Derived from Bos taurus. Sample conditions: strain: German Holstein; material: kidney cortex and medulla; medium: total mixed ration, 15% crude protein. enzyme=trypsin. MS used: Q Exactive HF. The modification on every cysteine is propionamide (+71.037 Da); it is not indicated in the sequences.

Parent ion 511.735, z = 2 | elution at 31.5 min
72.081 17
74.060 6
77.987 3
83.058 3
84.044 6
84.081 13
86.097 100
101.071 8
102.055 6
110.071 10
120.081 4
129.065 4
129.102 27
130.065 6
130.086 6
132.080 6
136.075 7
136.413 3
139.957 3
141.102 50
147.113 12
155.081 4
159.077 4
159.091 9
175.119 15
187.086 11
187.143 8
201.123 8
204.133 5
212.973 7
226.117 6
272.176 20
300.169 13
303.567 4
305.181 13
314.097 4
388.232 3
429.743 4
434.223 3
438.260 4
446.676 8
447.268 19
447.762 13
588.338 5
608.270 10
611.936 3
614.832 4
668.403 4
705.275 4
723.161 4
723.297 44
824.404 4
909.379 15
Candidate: LWDCETGK
Match probability: 0.99
Calculated monoisotopic mass: 1021.4539 Da | Explained intensity: 55% | Protein's organism: Bos taurus | Order taken from the database: none
Annotation: 86.10 [imm(L/I)], 723.30 [y6], 129.10 [y1-18], 272.18 [a2], 909.38 [y7], 300.17 [b2], 305.18 [y3], 84.08 [imm(K-17)], 147.11 [y1], 608.27 [y5], 159.09 [imm(W)], 446.68 [y7-17^2+], 84.04 [imm(E-18)], 130.09 [y1-17], 74.06 [imm(T)], 102.06 [imm(E)], 204.13 [y2], 159.08 [int. TG], 434.22 [y4]